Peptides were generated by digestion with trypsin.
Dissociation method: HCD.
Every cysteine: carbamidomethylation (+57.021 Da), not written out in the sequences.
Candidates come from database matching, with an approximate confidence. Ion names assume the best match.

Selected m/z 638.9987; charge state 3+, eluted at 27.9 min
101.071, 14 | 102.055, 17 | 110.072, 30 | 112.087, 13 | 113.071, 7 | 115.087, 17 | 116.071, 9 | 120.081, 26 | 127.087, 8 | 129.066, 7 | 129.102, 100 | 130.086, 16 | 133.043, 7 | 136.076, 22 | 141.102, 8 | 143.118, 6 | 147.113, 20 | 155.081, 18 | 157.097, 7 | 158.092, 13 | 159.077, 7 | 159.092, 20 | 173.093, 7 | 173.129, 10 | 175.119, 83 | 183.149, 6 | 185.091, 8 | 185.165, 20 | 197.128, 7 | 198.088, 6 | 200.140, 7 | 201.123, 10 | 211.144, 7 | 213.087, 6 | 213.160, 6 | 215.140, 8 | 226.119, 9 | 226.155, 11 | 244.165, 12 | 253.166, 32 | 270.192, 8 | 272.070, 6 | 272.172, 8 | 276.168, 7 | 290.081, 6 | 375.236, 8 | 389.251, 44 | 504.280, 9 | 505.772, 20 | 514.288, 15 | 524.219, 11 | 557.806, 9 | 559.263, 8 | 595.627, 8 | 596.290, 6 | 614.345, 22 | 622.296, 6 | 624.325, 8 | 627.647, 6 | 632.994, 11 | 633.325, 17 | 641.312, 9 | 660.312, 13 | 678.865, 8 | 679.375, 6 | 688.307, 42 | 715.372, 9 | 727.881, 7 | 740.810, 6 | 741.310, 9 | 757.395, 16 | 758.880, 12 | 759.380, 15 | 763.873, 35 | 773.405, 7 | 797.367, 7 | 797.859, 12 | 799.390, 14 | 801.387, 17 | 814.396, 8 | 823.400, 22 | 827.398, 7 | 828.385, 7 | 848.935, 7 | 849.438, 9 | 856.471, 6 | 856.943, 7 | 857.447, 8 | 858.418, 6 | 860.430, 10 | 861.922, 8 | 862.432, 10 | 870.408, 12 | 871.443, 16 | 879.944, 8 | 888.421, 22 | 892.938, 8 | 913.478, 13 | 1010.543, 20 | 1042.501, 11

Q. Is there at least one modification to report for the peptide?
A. Negative.

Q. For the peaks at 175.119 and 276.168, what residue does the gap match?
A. They sit 101.049 apart, and that matches threonine (T) (residue mass 101.048).

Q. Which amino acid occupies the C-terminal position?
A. R = arginine.

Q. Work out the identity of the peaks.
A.
internal GV-CO: 129.102
y1: 175.119
y3: 389.251
b5: 688.307
b13^2+: 763.873
b2-NH3: 253.166
y11^2+: 614.345
y14^2+: 823.400
b7: 888.421
y9-NH3^2+: 505.772
y9-NH3: 1010.543
internal PG: 155.081
precursor-NH3^3+: 633.325
E immonium: 102.055
b6: 801.387
y6-NH3: 757.395
y13^2+ isotope: 759.380
y9^2+: 514.288
y8-NH3: 913.478
y1-NH3: 158.092
R-NH3 immonium: 112.087
a5: 660.312
y13^2+: 758.880
b7-H2O: 870.408
b9: 1042.501
precursor-H2O^3+: 632.994
internal LS: 201.123
b15-NH3^2+: 862.432
internal LS-CO: 173.129
a7: 860.430
y4: 504.280
y10^2+: 557.806
internal SP: 185.091
b4: 559.263
b2-NH3^2+: 127.087
y14-H2O^2+: 814.396
b2: 270.192
y15-NH3^2+: 892.938
y12^2+: 678.865
b15-H2O^2+: 861.922
internal LT: 215.140
internal LT-H2O: 197.128
internal GV: 157.097
C(cam) immonium: 133.043
y2: 276.168
y7-NH3: 856.471
internal EC: 290.081
internal EC-H2O: 272.070

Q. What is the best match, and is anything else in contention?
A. LRECELSPGVNRDLTR, very strong, 99%

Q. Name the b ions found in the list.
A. b2, b4, b5, b6, b7, b9 and b13.